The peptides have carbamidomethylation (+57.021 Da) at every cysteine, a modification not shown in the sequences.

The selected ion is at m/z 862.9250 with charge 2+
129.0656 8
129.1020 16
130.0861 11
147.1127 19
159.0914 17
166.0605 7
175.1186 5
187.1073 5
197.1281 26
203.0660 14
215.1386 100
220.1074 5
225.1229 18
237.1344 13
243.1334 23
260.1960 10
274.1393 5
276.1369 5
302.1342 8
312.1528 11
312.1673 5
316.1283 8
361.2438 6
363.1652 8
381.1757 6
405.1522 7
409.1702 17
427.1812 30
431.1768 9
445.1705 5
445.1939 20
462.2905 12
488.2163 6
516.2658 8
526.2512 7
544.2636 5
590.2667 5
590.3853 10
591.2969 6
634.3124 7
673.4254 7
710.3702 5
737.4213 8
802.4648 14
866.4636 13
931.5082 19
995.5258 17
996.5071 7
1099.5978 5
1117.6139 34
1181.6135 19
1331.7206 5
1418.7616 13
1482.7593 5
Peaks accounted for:
215.1386 a2
427.1812 b4-H2O
243.1334 b2
445.1939 b4
147.1127 y1
931.5082 y8-CH4SO
225.1229 b2-H2O
159.0914 imm(W)
129.1020 y1-H2O
203.0660 int SD
802.4648 y7-CH4SO
866.4636 y7
462.2905 y4
312.1528 b3-H2O
130.0861 y1-NH3
260.1960 y2
590.3853 y5
516.2658 a5
316.1283 int WE
302.1342 int SDV
737.4213 y6
673.4254 y6-CH4SO
526.2512 b5-H2O
361.2438 y3
488.2163 int SDVW
591.2969 y9^2+
544.2636 b5
445.1705 int WEE
276.1369 int M[Oxidation]K
Proposed peptide: EISDVWEEM[Oxidation]KTTLK [99%]
Elemental formula: C75H121N17O27S
Cleavages seen: 10 of 13
Measured neutral mass: 1723.835 Da

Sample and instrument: The sample under study is from Homo sapiens. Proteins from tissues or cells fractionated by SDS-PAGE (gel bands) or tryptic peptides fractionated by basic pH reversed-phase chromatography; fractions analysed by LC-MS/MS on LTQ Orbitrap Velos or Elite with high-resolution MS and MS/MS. Fragmentation method: HCD.